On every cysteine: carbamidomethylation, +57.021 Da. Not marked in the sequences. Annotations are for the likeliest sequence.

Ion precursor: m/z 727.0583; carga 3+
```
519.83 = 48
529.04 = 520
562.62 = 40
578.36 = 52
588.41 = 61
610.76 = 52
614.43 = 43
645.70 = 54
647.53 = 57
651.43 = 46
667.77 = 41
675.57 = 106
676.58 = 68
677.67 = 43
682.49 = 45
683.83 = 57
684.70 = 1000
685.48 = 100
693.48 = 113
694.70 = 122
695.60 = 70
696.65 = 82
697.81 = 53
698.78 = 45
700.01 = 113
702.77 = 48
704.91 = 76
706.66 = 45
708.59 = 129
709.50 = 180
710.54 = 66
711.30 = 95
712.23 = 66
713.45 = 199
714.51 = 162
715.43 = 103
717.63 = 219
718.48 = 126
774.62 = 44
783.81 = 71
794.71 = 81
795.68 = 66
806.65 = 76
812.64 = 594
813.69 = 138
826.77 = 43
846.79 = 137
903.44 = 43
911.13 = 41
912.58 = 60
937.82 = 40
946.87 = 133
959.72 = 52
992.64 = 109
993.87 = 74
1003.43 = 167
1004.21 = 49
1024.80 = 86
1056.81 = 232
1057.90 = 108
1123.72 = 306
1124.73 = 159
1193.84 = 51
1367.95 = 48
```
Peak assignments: 684.70 = y12^2, 812.64 = b9, 529.04 = y9^2, 1123.72 = b12, 1056.81 = y9, 717.63 = y6, 713.45 = b8, 1003.43 = b20^2, 1124.73 = b12 isotope, 813.69 = b9 isotope, 846.79 = y7, 946.87 = b19^2, 718.48 = y6 isotope, 1057.90 = y9 isotope, 675.57 = y12-18^2, 1024.80 = b11, 794.71 = b9-18, 783.81 = y14^2, 588.41 = y5, 959.72 = y8, 1367.95 = y12, 614.43 = b7, 667.77 = b14^2, 911.13 = b18^2, 562.62 = b12^2
Peptide matches:
* EAGVSGLVVPDVPLEETQALR (90%)
Modified residues: none
Monoisotopic mass: 2178.1532 Da
Residues the ladder does not order: E1-L7, P10-D11, T17-Q18

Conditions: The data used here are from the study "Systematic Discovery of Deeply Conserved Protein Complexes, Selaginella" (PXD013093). The sample was prepared from Selaginella moellendorffii. The sample: run type: fraction series; material: green tissue; extract: native protein extract, size exclusion chromatography; fraction: SEC fraction 30. Proteolysis: trypsin. Mass spectrometer: Orbitrap Fusion Lumos. Expect fragment mass errors of up to 0.5 m/z.